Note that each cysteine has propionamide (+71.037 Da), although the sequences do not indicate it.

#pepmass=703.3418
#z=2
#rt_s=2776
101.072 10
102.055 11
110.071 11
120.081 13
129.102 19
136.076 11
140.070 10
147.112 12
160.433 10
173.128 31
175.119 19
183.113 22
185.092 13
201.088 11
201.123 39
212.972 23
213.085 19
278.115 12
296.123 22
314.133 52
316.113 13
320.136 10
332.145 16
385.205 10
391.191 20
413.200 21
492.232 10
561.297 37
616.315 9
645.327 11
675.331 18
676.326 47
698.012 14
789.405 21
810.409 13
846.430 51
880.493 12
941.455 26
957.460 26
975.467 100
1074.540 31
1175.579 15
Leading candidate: ETTVQ[+0.9840]GLDGLSER, 0.99
Mods: deamidation on Q5 | Formula: C57H96N16O25 | Monoisotopic mass: 1404.6733 Da | Taxon: Bos taurus | Precursor neutral mass: 1404.669 Da | Residues the ladder does not order: E1-T2, G9-L10, S11-E12
Labelled peaks:
y1+ 175.119
y3+ 391.191
y5+ 561.297
y6+ 676.326
y7+ 789.405
y8+ 846.430
y9+ 975.467
y10+ 1074.540
y11+ 1175.579
b3+ 332.145
y9-H2O+ 957.460
b2-H2O+ 213.085
b3-H2O+ 314.133
b4-H2O+ 413.200
a1+ 102.055
internal TV-CO 173.128
internal TV-H2O 183.113
internal TV 201.123

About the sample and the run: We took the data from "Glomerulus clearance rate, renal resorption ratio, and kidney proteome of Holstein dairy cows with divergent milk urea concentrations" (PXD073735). Species: Bos taurus. Recorded for this sample: strain: German Holstein; material: kidney cortex and medulla; medium: total mixed ration, 15% crude protein. The enzyme used for digestion was trypsin. Data acquired on Q Exactive HF.